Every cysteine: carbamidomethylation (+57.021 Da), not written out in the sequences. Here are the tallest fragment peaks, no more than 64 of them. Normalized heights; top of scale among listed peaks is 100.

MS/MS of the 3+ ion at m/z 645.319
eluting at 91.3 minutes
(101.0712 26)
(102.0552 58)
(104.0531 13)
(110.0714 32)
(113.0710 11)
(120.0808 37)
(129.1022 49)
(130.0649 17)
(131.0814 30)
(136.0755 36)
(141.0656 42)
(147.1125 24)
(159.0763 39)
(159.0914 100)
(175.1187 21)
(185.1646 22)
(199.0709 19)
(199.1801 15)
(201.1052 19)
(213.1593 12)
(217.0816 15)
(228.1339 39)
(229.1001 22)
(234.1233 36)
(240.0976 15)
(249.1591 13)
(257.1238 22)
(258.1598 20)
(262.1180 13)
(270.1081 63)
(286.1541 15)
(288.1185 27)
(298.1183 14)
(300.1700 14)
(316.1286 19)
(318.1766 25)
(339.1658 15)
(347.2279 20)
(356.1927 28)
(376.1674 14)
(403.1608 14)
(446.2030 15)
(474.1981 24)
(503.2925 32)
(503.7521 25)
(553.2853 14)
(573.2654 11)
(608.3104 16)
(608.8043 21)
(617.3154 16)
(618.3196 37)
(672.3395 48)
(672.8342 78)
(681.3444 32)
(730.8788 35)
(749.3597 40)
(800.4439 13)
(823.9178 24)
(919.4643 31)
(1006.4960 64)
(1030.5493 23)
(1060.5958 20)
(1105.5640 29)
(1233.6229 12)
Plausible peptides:
* ASEWVQQVSGLMDGKGGGK, 99%
PTMs: none
Elemental formula: C82H132N24O28S
Share of listed intensity explained: 75%
Bonds covered: 14 of 18
Protein: Alanine--tRNA ligase, cytoplasmic (AARS1, P49588)
Protein positions: 916-934
Neutral mass: 1932.935 Da
Order not shown by the fragments: A1-S2, G10-L11, G14-K15
Fragment annotation: [(159.0914, "immonium W"), (672.8342, "y14-NH3++"), (1006.4960, "y11"), (270.1081, "b3-H2O"), (102.0552, "immonium E"), (129.1022, "y1-H2O"), (672.3395, "y14-H2O++"), (141.0656, "b2-H2O"), (749.3597, "y8"), (228.1339, "internal-VQ"), (159.0763, "b2"), (618.3196, "y7"), (730.8788, "y15++"), (503.2925, "y6"), (681.3444, "y14++"), (919.4643, "y10"), (131.0814, "y3++"), (1105.5640, "y12"), (356.1927, "internal-VQQ"), (288.1185, "b3"), (101.0712, "immonium Q"), (503.7521, "y11++"), (318.1766, "y4"), (823.9178, "y16++"), (474.1981, "b4"), (147.1125, "y1"), (257.1238, "internal-QQ"), (608.8043, "y13-NH3++"), (258.1598, "internal-WV-CO"), (199.0709, "internal-SE-H2O"), (316.1286, "internal-EW"), (608.3104, "y13-H2O++"), (617.3154, "y13++"), (446.2030, "a4"), (286.1541, "internal-WV"), (217.0816, "internal-SE"), (403.1608, "internal-SEW"), (298.1183, "internal-EW-H2O"), (553.2853, "y12++"), (104.0531, "immonium M"), (1233.6229, "y13"), (573.2654, "b5")]

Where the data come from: The sample material stems from Homo sapiens. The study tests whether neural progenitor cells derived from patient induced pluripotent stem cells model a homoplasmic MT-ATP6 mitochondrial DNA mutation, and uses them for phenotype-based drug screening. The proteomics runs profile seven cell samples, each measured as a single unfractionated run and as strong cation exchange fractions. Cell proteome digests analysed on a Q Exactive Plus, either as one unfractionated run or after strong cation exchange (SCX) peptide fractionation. The sample: method: strong cation exchange fractionation; extract: strong cation exchange peptide fraction; fraction: SCX fraction X. Protease: trypsin. For these spectra the fragmentation method was HCD.